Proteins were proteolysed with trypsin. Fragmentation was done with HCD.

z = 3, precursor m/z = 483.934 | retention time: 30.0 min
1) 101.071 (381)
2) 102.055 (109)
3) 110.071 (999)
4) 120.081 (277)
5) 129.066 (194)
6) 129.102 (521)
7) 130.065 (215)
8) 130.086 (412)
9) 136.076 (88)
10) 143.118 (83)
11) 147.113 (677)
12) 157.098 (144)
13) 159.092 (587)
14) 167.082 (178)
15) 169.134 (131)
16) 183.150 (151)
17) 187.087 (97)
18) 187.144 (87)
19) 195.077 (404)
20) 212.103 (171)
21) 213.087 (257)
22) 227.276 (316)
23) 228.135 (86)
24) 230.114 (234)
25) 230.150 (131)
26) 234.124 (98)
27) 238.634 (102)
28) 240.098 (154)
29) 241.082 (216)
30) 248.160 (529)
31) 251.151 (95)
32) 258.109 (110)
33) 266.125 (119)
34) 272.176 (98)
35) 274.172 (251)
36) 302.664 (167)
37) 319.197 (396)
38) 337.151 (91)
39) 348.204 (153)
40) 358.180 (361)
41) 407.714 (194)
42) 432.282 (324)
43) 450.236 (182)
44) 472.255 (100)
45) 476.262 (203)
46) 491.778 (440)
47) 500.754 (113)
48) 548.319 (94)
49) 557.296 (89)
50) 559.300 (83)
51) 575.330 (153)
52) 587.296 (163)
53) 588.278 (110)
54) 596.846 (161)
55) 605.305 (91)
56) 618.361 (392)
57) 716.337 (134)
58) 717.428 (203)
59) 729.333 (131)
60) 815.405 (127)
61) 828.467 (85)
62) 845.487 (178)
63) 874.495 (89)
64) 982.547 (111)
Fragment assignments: a1 = 101.071 | E immonium = 102.055 | H immonium = 110.071 | y1-H2O = 129.102 | y1-NH3 = 130.086 | y1 = 147.113 | W immonium = 159.092 | int. QV = 228.135 | a2 = 230.114 | y2-H2O = 230.150 | b2-H2O = 240.098 | b2-NH3 = 241.082 | y2 = 248.160 | int. LH = 251.151 | b2 = 258.109 | int. HQ = 266.125 | y3 = 319.197 | b3-H2O = 337.151 | int. PLH = 348.204 | b6-H2O^2 = 358.180 | b7-H2O^2 = 407.714 | y4 = 432.282 | b4-H2O = 450.236 | int. WLAT = 472.255 | int. PLHQ = 476.262 | y8^2 = 491.778 | b8-H2O^2 = 500.754 | y9^2 = 548.319 | b9-H2O^2 = 557.296 | int. PLHQV = 575.330 | b5-H2O = 587.296 | b5-NH3 = 588.278 | y10^2 = 596.846 | b5 = 605.305 | y5 = 618.361 | b6-NH3 = 716.337 | y6 = 717.428 | b7-NH3 = 815.405 | y7-NH3 = 828.467 | y7 = 845.487 | y8 = 982.547
Sequences that fit: {"QEPLHQVWLATK": "99%"}
Mods: none
Calculated monoisotopic mass: 1448.7776 Da
Intensity explained: 72%
Backbone bonds with an ion: 10 of 11
Neutral mass: 1448.780 Da
Stretches of unproven order: Q1-E2